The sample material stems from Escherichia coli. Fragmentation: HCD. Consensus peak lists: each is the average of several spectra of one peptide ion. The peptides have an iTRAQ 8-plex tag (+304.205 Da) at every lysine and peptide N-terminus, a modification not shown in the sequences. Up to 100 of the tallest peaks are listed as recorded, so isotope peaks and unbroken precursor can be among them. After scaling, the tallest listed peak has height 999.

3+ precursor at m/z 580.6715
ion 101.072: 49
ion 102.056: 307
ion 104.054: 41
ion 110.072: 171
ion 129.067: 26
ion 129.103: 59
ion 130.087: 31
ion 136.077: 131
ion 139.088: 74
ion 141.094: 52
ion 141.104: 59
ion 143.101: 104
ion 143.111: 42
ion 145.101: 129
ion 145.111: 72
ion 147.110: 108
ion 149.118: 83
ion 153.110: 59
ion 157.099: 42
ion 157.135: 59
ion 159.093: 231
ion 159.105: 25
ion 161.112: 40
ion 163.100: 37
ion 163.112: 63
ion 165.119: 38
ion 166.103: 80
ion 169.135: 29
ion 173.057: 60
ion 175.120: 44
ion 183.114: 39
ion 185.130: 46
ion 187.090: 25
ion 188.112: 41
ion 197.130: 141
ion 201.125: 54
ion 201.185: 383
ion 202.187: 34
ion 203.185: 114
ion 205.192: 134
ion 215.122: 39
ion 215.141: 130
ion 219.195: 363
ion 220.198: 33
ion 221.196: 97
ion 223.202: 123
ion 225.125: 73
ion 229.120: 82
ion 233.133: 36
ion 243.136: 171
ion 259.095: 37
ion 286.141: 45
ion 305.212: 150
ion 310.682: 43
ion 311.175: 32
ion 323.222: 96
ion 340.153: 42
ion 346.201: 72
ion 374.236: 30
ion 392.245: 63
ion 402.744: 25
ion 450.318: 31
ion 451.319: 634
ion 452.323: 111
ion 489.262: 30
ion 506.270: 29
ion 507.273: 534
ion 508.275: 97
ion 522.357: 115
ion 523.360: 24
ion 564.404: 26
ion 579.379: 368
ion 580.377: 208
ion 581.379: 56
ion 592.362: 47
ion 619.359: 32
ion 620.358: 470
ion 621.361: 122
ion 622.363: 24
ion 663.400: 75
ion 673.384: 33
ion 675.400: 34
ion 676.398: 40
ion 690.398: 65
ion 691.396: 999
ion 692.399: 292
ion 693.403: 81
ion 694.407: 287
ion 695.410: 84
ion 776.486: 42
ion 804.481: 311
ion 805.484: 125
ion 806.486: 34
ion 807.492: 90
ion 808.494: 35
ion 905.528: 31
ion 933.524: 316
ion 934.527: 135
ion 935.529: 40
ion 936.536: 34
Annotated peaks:
451.32	y1
522.36	y2
694.41	y4
807.49	y5
392.25	b1
507.27	b2
620.36	b3
691.40	b4
804.48	b5
933.52	b6
676.40	y4-H2O
489.26	b2-H2O
673.38	b4-H2O
592.36	a3
663.40	a4
776.49	a5
905.53	a6
101.07	int. GA-CO
129.07	int. GA
157.14	int. LA-CO
173.06	int. DG
185.13	int. LA
201.13	int. DL-CO
215.14	int. LE-CO
225.13	int. LE-H2O
229.12	int. DL
243.14	int. LE
286.14	int. LDG
102.06	imm. E
305.21	tag ion
452.32	y1 13C
508.28	b2 13C
523.36	y2 13C
621.36	b3 13C
622.36	b3 13C2
692.40	b4 13C
693.40	b4 13C2
695.41	y4 13C
805.48	b5 13C
806.49	b5 13C2
808.49	y5 13C
934.53	b6 13C
935.53	b6 13C2
936.54	b6 13C3
Plausible peptides:
- SDLALELDGAK	very strong
Calculated mass: 1738.9926 Da
Explained intensity: 59%
Source protein: Bacterioferritin (bfr, P0ABD3)
Position in protein: 89-99
Organism: Escherichia coli
Residues the ladder does not order: D8-G9